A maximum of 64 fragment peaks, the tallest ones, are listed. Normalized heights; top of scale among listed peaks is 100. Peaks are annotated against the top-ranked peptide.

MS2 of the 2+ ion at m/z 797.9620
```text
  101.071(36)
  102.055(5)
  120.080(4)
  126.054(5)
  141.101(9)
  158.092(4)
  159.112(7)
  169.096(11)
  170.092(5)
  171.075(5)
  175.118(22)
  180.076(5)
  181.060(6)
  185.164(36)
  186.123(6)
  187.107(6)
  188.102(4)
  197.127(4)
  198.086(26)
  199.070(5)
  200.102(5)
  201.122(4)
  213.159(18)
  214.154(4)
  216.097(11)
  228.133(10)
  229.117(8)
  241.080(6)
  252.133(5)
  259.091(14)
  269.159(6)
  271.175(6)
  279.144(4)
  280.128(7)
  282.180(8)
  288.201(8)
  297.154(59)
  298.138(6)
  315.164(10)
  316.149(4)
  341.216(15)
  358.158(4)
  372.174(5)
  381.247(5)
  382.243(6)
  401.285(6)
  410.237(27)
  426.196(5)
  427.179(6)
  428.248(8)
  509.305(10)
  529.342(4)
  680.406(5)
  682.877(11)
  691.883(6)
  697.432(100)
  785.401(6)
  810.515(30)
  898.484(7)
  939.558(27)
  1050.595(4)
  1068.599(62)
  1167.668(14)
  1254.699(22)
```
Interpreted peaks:
- Q immonium, 101.071
- E immonium, 102.055
- internal-PA-CO, 141.101
- y1-NH3, 158.092
- internal-SV-CO, 159.112
- internal-PA, 169.096
- y1, 175.118
- a2, 185.164
- internal-SV, 187.107
- internal-QS-CO, 188.102
- internal-QS-H2O, 198.086
- internal-AQ, 200.102
- internal-VE-CO, 201.122
- b2, 213.159
- internal-QS, 216.097
- internal-VQ, 228.133
- internal-VE, 229.117
- internal-EE-H2O, 241.080
- internal-EE, 259.091
- y2-NH3, 271.175
- internal-LPA, 282.180
- y2, 288.201
- internal-PAQ, 297.154
- internal-SVE-H2O, 298.138
- internal-VQS, 315.164
- internal-SVE, 316.149
- b3, 341.216
- internal-VEE, 358.158
- internal-EEL, 372.174
- y3, 401.285
- b4-H2O, 410.237
- b4, 428.248
- b5-H2O, 509.305
- y4, 529.342
- y6-NH3, 680.406
- y12-H2O++, 682.877
- y12++, 691.883
- y6, 697.432
- b7, 785.401
- y7, 810.515
- b8, 898.484
- y8, 939.558
- y9-H2O, 1050.595
- y9, 1068.599
- y10, 1167.668
- y11, 1254.699
Peptide candidates:
1. IVQSVEELPAQIIR - secure
Modifications: none
Theoretical neutral mass: 1593.9090 Da
Mass error: +0.3 ppm
Explained intensity: 88%
Bonds covered: 11 of 13
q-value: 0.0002
Neutral mass: 1593.909 Da
Residues whose order the peaks leave open: I1-V2, P9-A10

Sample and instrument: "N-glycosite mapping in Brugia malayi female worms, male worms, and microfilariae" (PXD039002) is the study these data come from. In terms of species, the sample is from Brugia malayi. Sample details: material: microfilariae; time: microfilariae; treatment: PNGase F deglycosylation in 18O water; extract: total tryptic peptides (no enrichment). The protease used was trypsin. Acquisition: HCD on Q Exactive.